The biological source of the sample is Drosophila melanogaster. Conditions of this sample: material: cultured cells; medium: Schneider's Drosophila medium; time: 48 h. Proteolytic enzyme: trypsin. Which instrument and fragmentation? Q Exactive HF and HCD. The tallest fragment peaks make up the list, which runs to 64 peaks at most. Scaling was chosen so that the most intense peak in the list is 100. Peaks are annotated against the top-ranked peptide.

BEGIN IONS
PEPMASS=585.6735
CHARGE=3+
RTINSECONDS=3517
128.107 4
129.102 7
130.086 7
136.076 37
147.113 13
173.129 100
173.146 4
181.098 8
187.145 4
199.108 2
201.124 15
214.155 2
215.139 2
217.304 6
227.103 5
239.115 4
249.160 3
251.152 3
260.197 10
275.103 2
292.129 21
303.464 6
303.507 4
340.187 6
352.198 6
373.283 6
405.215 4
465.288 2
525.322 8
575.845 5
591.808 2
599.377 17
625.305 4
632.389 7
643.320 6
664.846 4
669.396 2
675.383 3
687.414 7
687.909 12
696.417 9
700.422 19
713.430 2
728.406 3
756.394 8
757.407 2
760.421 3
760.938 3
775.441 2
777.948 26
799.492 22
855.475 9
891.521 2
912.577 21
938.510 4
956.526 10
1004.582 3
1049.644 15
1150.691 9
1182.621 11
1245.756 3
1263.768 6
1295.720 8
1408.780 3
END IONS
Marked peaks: y1 +K (147.113), y2 +I (260.197), y3 +L (373.283), y3²⁺ (187.145), y5 +PE (599.377), y6 +T (700.422), y7 +V (799.492), y8 +L (912.577), y9 +H (1049.644), y9²⁺ (525.322), y10 +T (1150.691), y10²⁺ (575.845), y11 +L (1263.768), y11²⁺ (632.389), y12²⁺ +Q (696.417), y13²⁺ +Y (777.948), b2 +SL (201.124), b8 (956.526), y1-H2O (129.102), y1-NH3 (130.086), y11-H2O (1245.756), y12-H2O²⁺ (687.414), y12-NH3²⁺ (687.909), b8-H2O (938.510), a2 (173.129), internal TP-H2O (181.098), internal TP (199.108), internal LT (215.139), internal PE (227.103), internal TH (239.115), internal HL (251.152), internal YQ (292.129), internal PEL (340.187), internal LTH (352.198), internal LYQ (405.215), imm(Y) (136.076)
First choice: SLYQLTHLVTPELIK
Est. probability: 99%
Formula: C82H135N19O23; Theoretical neutral mass: 1753.9978 Da; Error: +0.5 ppm; Protein match: RE01652p (Dmel\CG12171, Q9VNF3); Location: 118-132; Measured neutral mass: 1753.999 Da; Residues the ladder does not order: S1-L2, P11-E12